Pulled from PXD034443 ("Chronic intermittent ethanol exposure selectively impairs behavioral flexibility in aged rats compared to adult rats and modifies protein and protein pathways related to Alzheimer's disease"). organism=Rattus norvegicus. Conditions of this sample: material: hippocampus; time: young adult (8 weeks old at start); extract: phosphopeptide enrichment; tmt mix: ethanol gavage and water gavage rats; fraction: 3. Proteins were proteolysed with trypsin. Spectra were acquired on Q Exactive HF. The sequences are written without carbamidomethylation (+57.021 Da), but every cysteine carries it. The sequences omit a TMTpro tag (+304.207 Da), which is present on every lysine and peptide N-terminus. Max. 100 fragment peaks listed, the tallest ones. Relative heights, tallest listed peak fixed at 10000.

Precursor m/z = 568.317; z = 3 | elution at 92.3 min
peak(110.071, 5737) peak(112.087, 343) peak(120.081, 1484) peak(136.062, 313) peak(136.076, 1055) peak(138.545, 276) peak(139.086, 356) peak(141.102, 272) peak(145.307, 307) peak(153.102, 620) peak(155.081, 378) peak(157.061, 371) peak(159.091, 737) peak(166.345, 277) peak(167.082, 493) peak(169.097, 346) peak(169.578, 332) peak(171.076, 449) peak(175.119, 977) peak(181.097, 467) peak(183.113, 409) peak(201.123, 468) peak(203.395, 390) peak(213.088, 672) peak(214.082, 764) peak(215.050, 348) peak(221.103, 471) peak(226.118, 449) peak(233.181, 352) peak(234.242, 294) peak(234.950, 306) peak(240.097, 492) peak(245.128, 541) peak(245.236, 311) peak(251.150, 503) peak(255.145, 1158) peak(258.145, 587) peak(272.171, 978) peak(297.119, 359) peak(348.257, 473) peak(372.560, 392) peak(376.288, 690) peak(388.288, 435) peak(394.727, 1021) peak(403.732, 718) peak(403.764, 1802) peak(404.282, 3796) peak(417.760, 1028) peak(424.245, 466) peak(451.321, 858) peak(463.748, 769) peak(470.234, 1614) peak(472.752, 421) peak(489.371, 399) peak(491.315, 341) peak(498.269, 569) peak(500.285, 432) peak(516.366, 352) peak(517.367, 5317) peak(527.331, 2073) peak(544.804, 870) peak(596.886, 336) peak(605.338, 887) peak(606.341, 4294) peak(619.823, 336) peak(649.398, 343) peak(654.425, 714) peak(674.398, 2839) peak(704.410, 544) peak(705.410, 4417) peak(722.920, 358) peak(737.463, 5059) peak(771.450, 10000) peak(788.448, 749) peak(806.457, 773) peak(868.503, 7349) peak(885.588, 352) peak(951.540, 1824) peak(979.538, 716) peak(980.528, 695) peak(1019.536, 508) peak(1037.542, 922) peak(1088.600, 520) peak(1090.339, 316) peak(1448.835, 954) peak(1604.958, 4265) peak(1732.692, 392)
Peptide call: VLHT[+79.9663]PPFGVVPR, almost certain
Modifications: phosphorylation on T4
Chemical formula: C71[13C]7H125N18[15N]2O20P
Bond coverage: 9 of 11
Species: Rattus norvegicus
Measured neutral mass: 1701.929 Da
Order not shown by the fragments: G8-V10
Annotated peaks:
771.450: y7
868.503: y8
110.071: Imm-H
517.367: b2
737.463: b4-H3PO4
404.282: b1
674.398: y6
527.331: y5
951.540: y9-H3PO4
120.081: Imm-F
255.145: y2-NH3
417.760: b5-H3PO4(2+)
272.171: y2
175.119: y1
544.804: y10-H3PO4(2+)
654.425: b3
376.288: a1
498.269: PPFGV internal
245.128: PF internal
1088.600: y10-H3PO4
251.150: LH internal
500.285: PFGVV internal
489.371: a2
112.087: Imm-R-NH3